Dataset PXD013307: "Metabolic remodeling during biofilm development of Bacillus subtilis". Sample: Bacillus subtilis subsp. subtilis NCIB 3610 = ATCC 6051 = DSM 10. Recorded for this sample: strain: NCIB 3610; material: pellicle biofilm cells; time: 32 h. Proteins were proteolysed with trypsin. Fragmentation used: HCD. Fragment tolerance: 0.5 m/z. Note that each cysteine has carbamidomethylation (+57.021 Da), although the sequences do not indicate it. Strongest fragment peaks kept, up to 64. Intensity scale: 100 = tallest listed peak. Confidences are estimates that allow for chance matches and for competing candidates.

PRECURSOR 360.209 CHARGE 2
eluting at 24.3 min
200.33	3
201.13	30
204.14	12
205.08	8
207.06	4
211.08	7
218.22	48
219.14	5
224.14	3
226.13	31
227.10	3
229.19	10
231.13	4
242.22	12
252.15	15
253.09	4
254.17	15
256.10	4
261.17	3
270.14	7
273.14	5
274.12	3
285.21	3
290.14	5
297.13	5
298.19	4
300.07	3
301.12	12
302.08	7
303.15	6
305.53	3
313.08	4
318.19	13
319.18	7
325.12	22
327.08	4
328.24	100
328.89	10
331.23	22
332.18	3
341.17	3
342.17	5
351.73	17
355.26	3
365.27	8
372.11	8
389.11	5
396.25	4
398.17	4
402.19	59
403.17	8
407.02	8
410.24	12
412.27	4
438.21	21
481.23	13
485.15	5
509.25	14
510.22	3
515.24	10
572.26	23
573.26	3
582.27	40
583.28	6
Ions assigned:
218.22 y2 +AK
331.23 y3 +L
402.19 y4 +A
515.24 y5 +I
572.26 y6 +G
318.19 b3 +M[+15.9949]GI
389.11 b4 +A
300.07 b3-H2O
290.14 a3
403.17 y4 isotope
Matches:
1) M[+15.9949]GIALAK, probability 99%
Modifications: oxidation on M1
Formula: C31H58N8O9S
Theoretical neutral mass: 718.4047 Da
Bond coverage: 5 of 6
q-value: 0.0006
Source protein: Elongation factor G (fusA, P80868)
Protein positions: 422-428
Order taken from the database: A6-K7